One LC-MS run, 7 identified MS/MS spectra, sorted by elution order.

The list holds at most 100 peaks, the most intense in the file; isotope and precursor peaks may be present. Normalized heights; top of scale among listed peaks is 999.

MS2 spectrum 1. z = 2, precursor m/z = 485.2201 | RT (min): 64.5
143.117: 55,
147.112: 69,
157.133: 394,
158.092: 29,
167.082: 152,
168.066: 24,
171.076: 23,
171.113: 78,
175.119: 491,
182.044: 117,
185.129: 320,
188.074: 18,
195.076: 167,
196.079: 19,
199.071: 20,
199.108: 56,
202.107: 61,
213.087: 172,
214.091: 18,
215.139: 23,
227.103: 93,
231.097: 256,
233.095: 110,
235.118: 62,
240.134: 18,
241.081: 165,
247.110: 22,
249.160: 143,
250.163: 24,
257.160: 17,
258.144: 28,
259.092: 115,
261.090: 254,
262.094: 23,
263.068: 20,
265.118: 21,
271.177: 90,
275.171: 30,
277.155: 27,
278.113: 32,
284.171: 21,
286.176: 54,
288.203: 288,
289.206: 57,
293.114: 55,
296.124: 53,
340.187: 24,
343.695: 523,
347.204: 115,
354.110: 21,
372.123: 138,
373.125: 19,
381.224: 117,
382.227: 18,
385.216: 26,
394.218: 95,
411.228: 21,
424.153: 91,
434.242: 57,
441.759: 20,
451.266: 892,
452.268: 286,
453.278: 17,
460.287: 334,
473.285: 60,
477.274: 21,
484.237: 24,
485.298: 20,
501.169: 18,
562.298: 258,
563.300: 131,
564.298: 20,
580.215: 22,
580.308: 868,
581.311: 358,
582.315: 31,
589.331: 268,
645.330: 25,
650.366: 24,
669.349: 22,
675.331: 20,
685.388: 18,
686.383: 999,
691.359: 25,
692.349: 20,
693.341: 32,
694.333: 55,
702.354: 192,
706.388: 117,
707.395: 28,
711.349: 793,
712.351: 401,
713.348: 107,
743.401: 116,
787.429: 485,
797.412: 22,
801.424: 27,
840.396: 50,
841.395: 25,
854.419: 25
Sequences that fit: {"EEMEYIR": "confident, 99%"}
Share of listed intensity explained: 47%; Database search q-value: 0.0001; Order not fixed by the main ion series: none
Assignments:
451.27 y3
580.31 y4
711.35 y5
175.12 y1
712.35 y5 13C
581.31 y4 13C
288.20 y2
452.27 y3 13C
562.30 y4-H2O
231.10 a2
241.08 b2-H2O
372.12 b3-H2O
563.30 y4-H2O 13C
259.09 b2
713.35 y5 13C2
424.15 internal MEY
271.18 y2-NH3
289.21 y2 13C
434.24 y3-NH3
840.40 y6
693.34 y5-H2O
582.32 y4 13C2
158.09 y1-NH3
841.40 y6 13C
564.30 y4-H2O 13C2
373.13 b3-H2O 13C
501.17 b4-H2O

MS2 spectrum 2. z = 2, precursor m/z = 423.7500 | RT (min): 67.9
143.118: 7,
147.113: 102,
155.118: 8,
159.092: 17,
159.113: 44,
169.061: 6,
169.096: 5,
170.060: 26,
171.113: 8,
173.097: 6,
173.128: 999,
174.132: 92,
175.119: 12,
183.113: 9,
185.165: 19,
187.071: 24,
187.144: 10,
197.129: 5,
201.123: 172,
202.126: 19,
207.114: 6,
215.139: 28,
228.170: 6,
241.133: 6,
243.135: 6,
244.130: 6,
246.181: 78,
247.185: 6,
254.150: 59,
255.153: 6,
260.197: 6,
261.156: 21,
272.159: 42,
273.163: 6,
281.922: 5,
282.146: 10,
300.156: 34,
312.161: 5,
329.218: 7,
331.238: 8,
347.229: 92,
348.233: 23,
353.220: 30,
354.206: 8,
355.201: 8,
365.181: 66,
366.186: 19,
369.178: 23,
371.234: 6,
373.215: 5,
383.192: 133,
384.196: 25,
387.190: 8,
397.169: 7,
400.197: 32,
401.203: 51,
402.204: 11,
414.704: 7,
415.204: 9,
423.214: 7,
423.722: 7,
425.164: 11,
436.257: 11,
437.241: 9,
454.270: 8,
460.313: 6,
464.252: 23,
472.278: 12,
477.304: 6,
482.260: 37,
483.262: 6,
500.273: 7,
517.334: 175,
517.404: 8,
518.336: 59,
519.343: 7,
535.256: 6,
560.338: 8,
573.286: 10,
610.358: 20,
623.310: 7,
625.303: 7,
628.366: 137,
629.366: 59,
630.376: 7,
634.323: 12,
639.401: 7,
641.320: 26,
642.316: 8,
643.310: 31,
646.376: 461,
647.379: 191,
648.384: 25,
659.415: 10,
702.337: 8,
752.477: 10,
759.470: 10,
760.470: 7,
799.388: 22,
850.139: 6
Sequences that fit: {"SLEGLTVK": "confident, 99%"}
Share of listed intensity explained: 78%; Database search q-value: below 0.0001; Order not fixed by the main ion series: S1-L2
Assignments:
173.13 a2
646.38 y6
647.38 y6 13C
517.33 y5
201.12 b2
628.37 y6-H2O
147.11 y1
174.13 a2 13C
347.23 y3
246.18 y2
629.37 y6-H2O 13C
254.15 internal GLT-H2O
518.34 y5 13C
401.20 internal EGLT
272.16 internal GLT
482.26 b5-H2O
300.16 internal LEG
215.14 internal LT
648.38 y6 13C2
187.07 internal EG
348.23 y3 13C
369.18 b4-H2O
202.13 b2 13C
472.28 a5
402.20 internal EGLT 13C
187.14 internal LT-CO
282.15 internal LEG-H2O
183.11 b2-H2O
171.11 internal GL
387.19 b4
500.27 b5
329.22 y3-H2O
143.12 internal GL-CO
519.34 y5 13C2
255.15 internal GLT-H2O 13C
169.06 internal EG-H2O
483.26 b5-H2O 13C
243.14 internal LE
460.31 y4
273.16 internal GLT 13C
228.17 y2-H2O
247.19 y2 13C
197.13 internal LT-H2O

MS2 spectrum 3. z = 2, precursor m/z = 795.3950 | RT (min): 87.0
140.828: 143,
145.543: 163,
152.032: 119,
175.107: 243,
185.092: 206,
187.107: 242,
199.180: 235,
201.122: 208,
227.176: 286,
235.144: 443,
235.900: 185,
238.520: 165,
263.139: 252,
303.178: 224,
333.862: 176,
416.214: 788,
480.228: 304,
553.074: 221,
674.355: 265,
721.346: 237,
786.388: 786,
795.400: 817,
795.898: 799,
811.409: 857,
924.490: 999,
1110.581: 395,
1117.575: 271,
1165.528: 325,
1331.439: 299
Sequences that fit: {"EVNHWLHELEAGR": "fairly confident, 90%"}
Share of listed intensity explained: 53%; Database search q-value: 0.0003; Source protein: alcohol dehydrogenase (B9G79_05205, A0A1Z3N6D6); Order not fixed by the main ion series: E1-H4, E8-E10, A11-R13
Assignments:
924.49 y8
811.41 y7
795.40 precursor++
795.90 precursor++ 13C
786.39 precursor-H2O++
1110.58 y9
480.23 b4
674.36 y6
303.18 y3
201.12 a2

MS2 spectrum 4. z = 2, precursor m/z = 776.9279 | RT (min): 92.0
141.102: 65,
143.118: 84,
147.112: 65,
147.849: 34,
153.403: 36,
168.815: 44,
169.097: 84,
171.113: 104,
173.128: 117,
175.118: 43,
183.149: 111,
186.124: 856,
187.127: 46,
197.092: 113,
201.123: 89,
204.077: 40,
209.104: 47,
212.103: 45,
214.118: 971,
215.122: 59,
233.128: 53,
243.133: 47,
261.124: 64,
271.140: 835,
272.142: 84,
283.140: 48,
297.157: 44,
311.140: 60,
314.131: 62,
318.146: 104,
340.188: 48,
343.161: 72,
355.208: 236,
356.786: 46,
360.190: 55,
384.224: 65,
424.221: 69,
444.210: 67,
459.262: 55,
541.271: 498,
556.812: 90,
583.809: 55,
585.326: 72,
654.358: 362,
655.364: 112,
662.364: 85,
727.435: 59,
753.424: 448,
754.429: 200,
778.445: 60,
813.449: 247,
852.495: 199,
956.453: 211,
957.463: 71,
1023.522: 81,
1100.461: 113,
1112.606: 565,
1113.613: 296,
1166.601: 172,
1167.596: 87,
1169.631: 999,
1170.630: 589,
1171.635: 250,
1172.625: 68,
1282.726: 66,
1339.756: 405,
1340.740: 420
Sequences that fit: {"NVGLGPYVVIGEHAK": "confident, 99%"}
Share of listed intensity explained: 73%; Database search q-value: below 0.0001; Source protein: UDP-3-O-acylglucosamine N-acyltransferase (lpxD, Q6MPA8); Order not fixed by the main ion series: N1-V2, P6-Y7, G11-E12, H13-A14
Assignments:
1169.63 y11
214.12 b2
186.12 a2
271.14 b3
1170.63 y11 13C
1112.61 y10
541.27 y5
753.42 y7
654.36 y6
1113.61 y10 13C
1171.64 y11 13C2
355.21 y3
754.43 y7 13C
852.50 y8
197.09 b2-NH3
655.36 y6 13C
171.11 internal GL
318.15 internal GPY
556.81 y10++
201.12 y2-NH3
272.14 b3 13C
143.12 internal GL-CO
585.33 y11++
424.22 b5-NH3
1282.73 y12
384.22 b4
147.11 y1
261.12 internal PY
215.12 b2 13C
459.26 internal PYVV
360.19 internal PYV
233.13 internal PY-CO
209.10 internal HA
187.13 a2 13C

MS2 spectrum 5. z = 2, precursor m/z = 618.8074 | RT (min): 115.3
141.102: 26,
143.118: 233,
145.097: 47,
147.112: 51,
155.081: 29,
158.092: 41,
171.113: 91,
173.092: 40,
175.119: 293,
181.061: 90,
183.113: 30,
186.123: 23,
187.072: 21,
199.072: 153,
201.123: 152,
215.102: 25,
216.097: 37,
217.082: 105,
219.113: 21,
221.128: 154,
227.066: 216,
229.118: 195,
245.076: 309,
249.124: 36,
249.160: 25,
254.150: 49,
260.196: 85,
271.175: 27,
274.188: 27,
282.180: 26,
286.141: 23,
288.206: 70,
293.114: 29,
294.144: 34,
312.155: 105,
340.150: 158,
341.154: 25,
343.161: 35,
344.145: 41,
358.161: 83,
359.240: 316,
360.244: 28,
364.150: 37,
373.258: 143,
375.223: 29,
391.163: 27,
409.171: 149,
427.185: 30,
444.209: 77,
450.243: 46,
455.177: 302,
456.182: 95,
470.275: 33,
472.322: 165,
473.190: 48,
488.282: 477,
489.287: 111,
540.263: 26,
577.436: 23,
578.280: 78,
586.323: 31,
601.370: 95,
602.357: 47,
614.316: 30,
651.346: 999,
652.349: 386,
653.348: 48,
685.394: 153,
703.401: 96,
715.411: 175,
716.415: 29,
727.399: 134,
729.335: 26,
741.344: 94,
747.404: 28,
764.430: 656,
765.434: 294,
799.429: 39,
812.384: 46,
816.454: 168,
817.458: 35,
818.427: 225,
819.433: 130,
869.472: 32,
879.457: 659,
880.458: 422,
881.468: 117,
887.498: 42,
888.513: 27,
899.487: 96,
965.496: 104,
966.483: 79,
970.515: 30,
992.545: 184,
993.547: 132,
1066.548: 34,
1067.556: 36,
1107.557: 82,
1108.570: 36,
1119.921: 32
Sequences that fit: {"EDLDLYEAIR": "confident, 99%"}
Share of listed intensity explained: 62%; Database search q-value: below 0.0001; Order not fixed by the main ion series: none
Assignments:
651.35 y5
879.46 y7
764.43 y6
488.28 y4
880.46 y7 13C
652.35 y5 13C
359.24 y3
245.08 b2
455.18 b4-H2O
765.43 y6 13C
175.12 y1
227.07 b2-H2O
229.12 internal DL
992.55 y8
340.15 b3-H2O
201.12 internal DL-CO
993.55 y8 13C
881.47 y7 13C2
489.29 y4 13C
217.08 a2
456.18 b4-H2O 13C
358.16 b3
1107.56 y9
288.21 y2
653.35 y5 13C2
473.19 b4
344.15 internal DLD
158.09 y1-NH3
364.15 internal YEA
1108.57 y9 13C
470.28 y4-H2O
293.11 internal YE
747.40 y6-NH3
360.24 y3 13C
271.18 y2-NH3
341.15 b3-H2O 13C

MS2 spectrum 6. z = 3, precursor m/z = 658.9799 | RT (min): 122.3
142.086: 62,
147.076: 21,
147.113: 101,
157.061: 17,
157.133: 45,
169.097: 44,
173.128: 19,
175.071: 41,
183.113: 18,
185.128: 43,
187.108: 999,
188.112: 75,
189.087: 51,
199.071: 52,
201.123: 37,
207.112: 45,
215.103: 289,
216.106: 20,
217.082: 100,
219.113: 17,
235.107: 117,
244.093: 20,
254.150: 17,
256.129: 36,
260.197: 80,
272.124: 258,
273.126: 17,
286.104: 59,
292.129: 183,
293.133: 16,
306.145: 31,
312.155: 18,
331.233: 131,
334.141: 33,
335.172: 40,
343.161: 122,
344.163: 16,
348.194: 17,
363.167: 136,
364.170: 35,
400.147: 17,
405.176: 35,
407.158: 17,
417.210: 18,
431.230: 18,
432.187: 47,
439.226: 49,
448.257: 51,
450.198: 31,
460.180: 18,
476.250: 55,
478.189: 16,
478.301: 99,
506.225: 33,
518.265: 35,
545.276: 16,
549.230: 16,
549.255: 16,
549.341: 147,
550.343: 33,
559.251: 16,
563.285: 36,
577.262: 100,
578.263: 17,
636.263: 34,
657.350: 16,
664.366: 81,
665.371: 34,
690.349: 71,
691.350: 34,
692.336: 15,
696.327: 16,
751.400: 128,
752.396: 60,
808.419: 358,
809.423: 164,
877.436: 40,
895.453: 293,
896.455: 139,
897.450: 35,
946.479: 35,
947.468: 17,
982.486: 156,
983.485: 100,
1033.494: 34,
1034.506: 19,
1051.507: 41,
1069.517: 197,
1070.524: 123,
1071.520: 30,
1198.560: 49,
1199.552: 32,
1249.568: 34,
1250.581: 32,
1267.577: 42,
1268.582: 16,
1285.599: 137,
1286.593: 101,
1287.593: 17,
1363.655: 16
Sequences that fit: {"DVGAYALSESSSGSDAFALK": "confident, 99%"}
Share of listed intensity explained: 85%; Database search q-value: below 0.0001; Source protein: Short/branched chain specific acyl-CoA dehydrogenase, mitochondrial (Bd1973, Q6MLN4); Order not fixed by the main ion series: D1-V2
Assignments:
187.11 a2
808.42 y8
895.45 y9
215.10 b2
272.12 b3
1069.52 y11
292.13 internal GAY
809.42 y8 13C
982.49 y10
549.34 y5
896.46 y9 13C
1285.60 y13
363.17 internal GAYA
331.23 y3
751.40 y7
1070.52 y11 13C
343.16 b4
235.11 internal AY
1286.59 y13 13C
147.11 y1
577.26 b6
983.49 y10 13C
217.08 internal SE
478.30 y4
664.37 y6
260.20 y2
188.11 a2 13C
690.35 b7
199.07 internal SE-H2O
189.09 internal SE-CO
439.23 y9-H2O++
1198.56 y12
207.11 internal AY-CO
157.13 internal AL-CO
185.13 internal AL
1267.58 y13-H2O
175.07 internal SS
1051.51 y11-H2O
877.44 y9-H2O
201.12 internal LS
364.17 internal GAYA 13C
405.18 internal DAFA
665.37 y6 13C
691.35 b7 13C
506.23 b5
550.34 y5 13C
334.14 internal DAF
306.15 internal AYA
1071.52 y11 13C2
147.08 internal SS-CO
216.11 b2 13C
173.13 internal LS-CO
183.11 internal LS-H2O
1287.59 y13 13C2
157.06 internal SS-H2O
348.19 internal YAL
578.26 b6 13C
219.11 internal AF
273.13 b3 13C
344.16 b4 13C
1268.58 y13-H2O 13C
293.13 internal GAY 13C
559.25 b6-H2O

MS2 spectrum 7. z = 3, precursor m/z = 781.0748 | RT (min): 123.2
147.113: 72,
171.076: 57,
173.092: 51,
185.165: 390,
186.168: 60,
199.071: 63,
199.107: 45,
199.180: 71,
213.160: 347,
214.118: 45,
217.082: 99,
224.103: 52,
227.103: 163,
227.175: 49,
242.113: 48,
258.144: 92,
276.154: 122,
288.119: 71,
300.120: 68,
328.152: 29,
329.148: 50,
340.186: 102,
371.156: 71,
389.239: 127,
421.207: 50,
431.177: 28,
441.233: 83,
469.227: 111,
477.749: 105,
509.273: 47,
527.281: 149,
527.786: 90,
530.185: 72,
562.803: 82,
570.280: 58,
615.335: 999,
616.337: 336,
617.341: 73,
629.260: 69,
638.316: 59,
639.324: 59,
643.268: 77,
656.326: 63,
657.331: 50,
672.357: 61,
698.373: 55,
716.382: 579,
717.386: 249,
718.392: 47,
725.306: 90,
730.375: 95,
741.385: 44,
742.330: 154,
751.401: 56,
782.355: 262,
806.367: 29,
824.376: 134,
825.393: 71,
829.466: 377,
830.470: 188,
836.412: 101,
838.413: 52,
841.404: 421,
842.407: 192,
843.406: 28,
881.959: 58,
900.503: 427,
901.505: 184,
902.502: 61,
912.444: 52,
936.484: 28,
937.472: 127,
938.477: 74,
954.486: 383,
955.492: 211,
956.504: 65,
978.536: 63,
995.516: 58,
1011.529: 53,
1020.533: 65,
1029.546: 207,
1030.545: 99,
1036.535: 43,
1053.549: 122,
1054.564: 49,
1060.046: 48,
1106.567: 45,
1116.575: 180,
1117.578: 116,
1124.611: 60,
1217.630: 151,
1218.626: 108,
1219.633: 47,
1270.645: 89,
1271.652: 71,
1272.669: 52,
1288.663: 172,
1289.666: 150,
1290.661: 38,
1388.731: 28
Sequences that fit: {"LVVNDDGQLVATSEALTPEIEK": "confident, 99%"}
Share of listed intensity explained: 74%; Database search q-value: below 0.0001; Source protein: Leucine--tRNA ligase (leuS, Q6MQU3); Order not fixed by the main ion series: L1-V2, V3-D6, G7-Q8, P18-E19
Assignments:
615.34 y5
716.38 y6
900.50 y8
841.40 b8
185.17 a2
954.49 b9
829.47 y7
213.16 b2
616.34 y5 13C
717.39 y6 13C
955.49 b9 13C
1029.55 y9
842.41 b8 13C
830.47 y7 13C
901.51 y8 13C
1116.58 y10
1288.66 y12
227.10 internal PE
1217.63 y11
1289.67 y12 13C
824.38 b8-NH3
389.24 y3
276.15 y2
1053.55 b10
1117.58 y10 13C
469.23 internal PEIE
1218.63 y11 13C
340.19 internal PEI
217.08 internal SE
1030.55 y9 13C
258.14 y2-H2O
1270.65 y12-H2O
441.23 internal LTPE
617.34 y5 13C2
147.11 y1
1271.65 y12-H2O 13C
288.12 internal SEA
656.33 b6
199.07 internal SE-H2O
902.50 y8 13C2
186.17 a2 13C
638.32 b6-H2O
698.37 y6-H2O
1011.53 y9-H2O
173.09 internal AT
329.15 internal VND
657.33 b6 13C
718.39 y6 13C2
1219.63 y11 13C2
214.12 internal VN
199.11 internal TP
1036.54 b10-NH3
1290.66 y12 13C2
328.15 internal TPE
936.48 b9-H2O
843.41 b8 13C2

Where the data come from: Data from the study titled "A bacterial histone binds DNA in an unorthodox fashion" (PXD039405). The sample: organism: Bdellovibrio bacteriovorus; material: cells; extract: whole cell extract; method: Q Exactive, HCD, 120 min gradient. The digestion used trypsin. Spectra were acquired by HCD fragmentation.